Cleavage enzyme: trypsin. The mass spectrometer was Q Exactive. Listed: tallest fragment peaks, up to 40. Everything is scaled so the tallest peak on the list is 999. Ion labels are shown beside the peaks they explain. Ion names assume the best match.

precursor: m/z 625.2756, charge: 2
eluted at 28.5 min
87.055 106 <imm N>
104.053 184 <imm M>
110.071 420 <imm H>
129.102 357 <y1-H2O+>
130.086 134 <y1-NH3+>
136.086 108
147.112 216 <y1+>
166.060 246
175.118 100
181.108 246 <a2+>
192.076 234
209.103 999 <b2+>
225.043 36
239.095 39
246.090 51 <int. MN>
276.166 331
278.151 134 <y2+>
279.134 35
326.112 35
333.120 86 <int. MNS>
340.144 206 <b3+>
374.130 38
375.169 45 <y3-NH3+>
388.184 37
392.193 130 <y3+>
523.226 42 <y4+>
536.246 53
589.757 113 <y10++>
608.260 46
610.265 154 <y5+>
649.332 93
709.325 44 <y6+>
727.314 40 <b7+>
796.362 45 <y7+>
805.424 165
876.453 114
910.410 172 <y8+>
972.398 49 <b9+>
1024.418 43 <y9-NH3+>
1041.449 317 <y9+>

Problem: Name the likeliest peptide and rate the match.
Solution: AHMNSVSMNMK
Conf.: 0.99

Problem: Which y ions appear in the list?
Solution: y1, y2, y3, y4, y5, y6, y7, y8, y9 and y10.

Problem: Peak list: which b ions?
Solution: b2, b3, b7 and b9.

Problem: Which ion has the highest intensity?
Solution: Peak m/z 209.103 -> b2+: the first 2 residues (AH), charge 1+.